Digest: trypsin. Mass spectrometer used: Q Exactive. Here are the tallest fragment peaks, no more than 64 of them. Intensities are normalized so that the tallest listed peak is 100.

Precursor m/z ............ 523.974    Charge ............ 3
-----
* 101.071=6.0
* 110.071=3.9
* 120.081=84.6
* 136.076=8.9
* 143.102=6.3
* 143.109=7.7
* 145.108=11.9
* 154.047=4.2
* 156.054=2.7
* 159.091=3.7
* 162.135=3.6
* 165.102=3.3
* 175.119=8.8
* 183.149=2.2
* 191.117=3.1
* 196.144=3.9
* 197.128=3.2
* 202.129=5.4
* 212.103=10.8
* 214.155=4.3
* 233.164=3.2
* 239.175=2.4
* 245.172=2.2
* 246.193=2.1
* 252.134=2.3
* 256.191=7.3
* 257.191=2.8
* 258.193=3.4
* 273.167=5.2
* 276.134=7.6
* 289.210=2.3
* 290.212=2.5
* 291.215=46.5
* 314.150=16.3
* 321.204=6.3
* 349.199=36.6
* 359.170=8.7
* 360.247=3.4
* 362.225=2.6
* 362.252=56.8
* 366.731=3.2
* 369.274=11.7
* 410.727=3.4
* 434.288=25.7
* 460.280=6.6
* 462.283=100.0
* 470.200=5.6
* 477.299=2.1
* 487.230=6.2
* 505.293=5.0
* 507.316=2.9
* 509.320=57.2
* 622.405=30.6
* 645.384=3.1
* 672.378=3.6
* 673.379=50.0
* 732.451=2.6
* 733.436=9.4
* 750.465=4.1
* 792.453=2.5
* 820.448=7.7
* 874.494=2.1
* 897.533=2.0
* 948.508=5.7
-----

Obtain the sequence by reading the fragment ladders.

A neutral mass of 1568.900 Da follows from the precursor at m/z 523.974 with charge 3+.

For the y series, read from the C-terminus and start from water plus a proton (19.018):
y1 291.215: +272.197 = K(+144.10)
y2 362.252: +71.037 = A
y3 509.320: +147.068 = F
y4 622.405: +113.085 = L/I
y5 750.465: +128.060 = Q
y6 897.533: +147.068 = F
Spacing between the final y ion and MH+: 672.37 = a stretch of undetermined residues

b ions in order from the N-terminus, measured from a proton (1.007):
b1 202.129: +201.122 = G with the terminal +144.10
b2 349.199: +147.070 = F
b3 462.283: +113.084 = L/I
b5 673.379: +211.096 = a gap, perhaps N + P
b6 820.448: +147.069 = F
b7 948.508: +128.060 = Q

These singly charged ions give only part of the sequence: (itraq4)-GFL(211.096 Da)FQLFAK(itraq4). Any L could be I.

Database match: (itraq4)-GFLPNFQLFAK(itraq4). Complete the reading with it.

211.096 = PN (calculated 211.096)
The whole peptide comes to 1568.896 Da, against 1568.900 measured.

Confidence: confident
Annotated peaks:
291.215,y1
362.252,y2
509.320,y3
622.405,y4
750.465,y5
897.533,y6
202.129,b1
349.199,b2
462.283,b3
673.379,b5
820.448,b6
948.508,b7
733.436,y5-NH3
321.204,a2
434.288,a3
645.384,a5
792.453,a6
212.103,int. PN
276.134,int. FQ
359.170,int. PNF
487.230,int. PNFQ
101.071,imm. Q
120.081,imm. F
145.108,tag ion